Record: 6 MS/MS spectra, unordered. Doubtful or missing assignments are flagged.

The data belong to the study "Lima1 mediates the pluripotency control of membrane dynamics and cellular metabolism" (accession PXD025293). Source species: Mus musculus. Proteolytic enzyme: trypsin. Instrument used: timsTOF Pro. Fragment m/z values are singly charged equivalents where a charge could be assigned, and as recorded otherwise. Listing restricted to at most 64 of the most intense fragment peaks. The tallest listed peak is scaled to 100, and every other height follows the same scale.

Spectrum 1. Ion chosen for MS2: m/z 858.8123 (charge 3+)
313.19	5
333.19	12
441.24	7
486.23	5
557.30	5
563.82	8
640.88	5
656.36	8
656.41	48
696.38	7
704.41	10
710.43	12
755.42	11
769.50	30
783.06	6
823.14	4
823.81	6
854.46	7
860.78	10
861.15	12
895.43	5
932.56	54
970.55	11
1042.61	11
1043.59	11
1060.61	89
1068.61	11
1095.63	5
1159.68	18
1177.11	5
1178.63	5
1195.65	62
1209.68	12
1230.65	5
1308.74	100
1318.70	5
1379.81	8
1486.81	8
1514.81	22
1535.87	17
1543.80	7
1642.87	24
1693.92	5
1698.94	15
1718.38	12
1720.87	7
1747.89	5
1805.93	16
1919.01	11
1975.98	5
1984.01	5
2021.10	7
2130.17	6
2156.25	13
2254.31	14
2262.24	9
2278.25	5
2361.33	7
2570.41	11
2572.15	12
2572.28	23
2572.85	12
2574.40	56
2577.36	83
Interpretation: no reliable match

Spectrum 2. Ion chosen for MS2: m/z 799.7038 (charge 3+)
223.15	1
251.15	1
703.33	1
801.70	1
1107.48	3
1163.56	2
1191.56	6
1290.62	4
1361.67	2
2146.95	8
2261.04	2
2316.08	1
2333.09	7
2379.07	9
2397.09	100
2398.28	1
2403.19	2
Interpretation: HLSYYIYNHVAM(ox)WPEQSDK (confidence 85%); alternatively something else (confidence 15%)
Chemical formula: C110H153N27O32S
Intensity explained: 85%
Backbone bonds with an ion: 5 of 18
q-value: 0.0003
Peak labels:
m/z 223.15: a2
m/z 251.15: b2
m/z 703.33: y6
m/z 1107.48: y9
m/z 1163.56: a9
m/z 1191.56: b9
m/z 1290.62: b10
m/z 1361.67: b11
m/z 2146.95: y17
m/z 2397.09: prec

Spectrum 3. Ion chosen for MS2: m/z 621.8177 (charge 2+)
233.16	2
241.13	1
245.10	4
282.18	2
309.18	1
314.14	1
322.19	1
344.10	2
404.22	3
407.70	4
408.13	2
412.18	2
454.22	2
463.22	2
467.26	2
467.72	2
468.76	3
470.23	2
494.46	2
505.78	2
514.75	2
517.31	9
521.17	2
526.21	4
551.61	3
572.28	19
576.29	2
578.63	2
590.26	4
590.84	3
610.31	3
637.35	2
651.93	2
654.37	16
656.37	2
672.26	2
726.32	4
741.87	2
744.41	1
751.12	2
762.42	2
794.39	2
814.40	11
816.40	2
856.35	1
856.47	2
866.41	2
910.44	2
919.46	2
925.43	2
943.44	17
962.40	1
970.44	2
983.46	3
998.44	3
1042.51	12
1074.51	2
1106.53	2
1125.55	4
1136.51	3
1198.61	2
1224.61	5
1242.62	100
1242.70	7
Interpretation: VTVEC(cam)HIAGTR (confidence 99%)
Chemical formula: C51H87N17O17S
Intensity explained: 67%
Backbone bonds with an ion: 8 of 10
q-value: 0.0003
Peak labels:
m/z 282.18: b3-H2O
m/z 404.22: y4
m/z 407.70: y7²⁺
m/z 463.22: y8-H2O²⁺
m/z 517.31: y5
m/z 526.21: int VEC(cam)H
m/z 572.28: y10²⁺
m/z 637.35: y6-NH3
m/z 654.37: y6
m/z 726.32: b6
m/z 814.40: y7
m/z 910.44: b8
m/z 925.43: y8-H2O
m/z 943.44: y8
m/z 1042.51: y9
m/z 1125.55: y10-H2O
m/z 1242.62: prec

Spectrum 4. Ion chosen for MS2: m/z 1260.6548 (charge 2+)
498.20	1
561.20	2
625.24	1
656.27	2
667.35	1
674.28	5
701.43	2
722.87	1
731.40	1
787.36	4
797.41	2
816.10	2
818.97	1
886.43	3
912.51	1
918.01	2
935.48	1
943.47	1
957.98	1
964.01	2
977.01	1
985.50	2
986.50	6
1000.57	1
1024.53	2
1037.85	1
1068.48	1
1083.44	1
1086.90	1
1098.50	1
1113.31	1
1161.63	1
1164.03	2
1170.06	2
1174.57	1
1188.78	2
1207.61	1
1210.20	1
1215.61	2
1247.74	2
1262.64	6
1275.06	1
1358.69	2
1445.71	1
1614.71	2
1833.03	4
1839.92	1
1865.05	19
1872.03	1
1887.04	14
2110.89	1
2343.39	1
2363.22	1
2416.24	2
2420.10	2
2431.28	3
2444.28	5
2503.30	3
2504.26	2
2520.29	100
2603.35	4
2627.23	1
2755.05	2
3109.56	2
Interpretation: SPDC(cam)TIIVVSNPVDILTYVTWK (confidence 90%)
Chemical formula: C115H182N26O35S
Intensity explained: 49%
Backbone bonds with an ion: 6 of 21
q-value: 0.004
Peak labels:
m/z 561.20: b5
m/z 656.27: b6-H2O
m/z 674.28: b6
m/z 787.36: b7
m/z 797.41: y6
m/z 886.43: b8
m/z 985.50: b9
m/z 2416.24: y21-NH3
m/z 2520.29: prec

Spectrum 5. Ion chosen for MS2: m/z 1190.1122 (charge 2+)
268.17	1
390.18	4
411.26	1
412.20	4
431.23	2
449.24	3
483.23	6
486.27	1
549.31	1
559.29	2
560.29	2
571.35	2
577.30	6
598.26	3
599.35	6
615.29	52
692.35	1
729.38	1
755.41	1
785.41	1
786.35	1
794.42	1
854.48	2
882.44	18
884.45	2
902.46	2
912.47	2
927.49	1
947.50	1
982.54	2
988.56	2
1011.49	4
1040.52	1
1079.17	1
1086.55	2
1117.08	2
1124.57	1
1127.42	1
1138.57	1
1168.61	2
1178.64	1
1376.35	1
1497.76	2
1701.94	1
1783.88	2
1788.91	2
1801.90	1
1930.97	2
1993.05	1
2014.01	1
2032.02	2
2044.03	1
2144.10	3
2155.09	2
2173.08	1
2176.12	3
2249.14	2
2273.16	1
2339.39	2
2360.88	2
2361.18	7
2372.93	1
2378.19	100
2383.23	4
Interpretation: LQFPLPSAQWSLEPGIPQWAN (confidence 99%)
Chemical formula: C113H163N27O30
Intensity explained: 37%
Backbone bonds with an ion: 11 of 20
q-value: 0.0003
Peak labels:
m/z 268.17: int PGI
m/z 390.18: y3
m/z 412.20: int PQW
m/z 483.23: int PQWA
m/z 486.27: b4
m/z 598.26: y5-NH3
m/z 599.35: b5
m/z 615.29: y5
m/z 854.48: b8
m/z 882.44: y8
m/z 982.54: b9
m/z 1011.49: y9
m/z 1124.57: y10
m/z 1168.61: b10
m/z 1497.76: b13
m/z 2176.12: b19

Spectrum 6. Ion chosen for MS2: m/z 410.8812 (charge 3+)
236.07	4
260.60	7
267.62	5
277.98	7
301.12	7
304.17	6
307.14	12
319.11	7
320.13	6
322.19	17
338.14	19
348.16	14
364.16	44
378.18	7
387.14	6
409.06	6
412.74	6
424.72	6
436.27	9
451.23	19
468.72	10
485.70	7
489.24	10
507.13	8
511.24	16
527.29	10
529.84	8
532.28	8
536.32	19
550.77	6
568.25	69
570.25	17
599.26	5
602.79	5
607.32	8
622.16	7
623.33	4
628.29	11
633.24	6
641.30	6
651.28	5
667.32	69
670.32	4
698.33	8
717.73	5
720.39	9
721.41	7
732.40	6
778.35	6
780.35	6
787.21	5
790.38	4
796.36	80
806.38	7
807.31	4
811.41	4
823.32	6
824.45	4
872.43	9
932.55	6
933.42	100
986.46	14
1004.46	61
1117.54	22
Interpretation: LLAHEVGFGC(cam)K (confidence 99%)
Chemical formula: C55H87N15O15S
Intensity explained: 62%
Backbone bonds with an ion: 9 of 10
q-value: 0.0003
Peak labels:
m/z 307.14: y2
m/z 320.13: int AHE-H2O
m/z 322.19: int LAH
m/z 338.14: int AHE
m/z 364.16: y3
m/z 451.23: int LAHE
m/z 511.24: y4
m/z 550.77: y10-NH3²⁺
m/z 568.25: y5
m/z 667.32: y6
m/z 778.35: y7-H2O
m/z 796.36: y7
m/z 933.42: y8
m/z 986.46: y9-H2O
m/z 1004.46: y9
m/z 1117.54: y10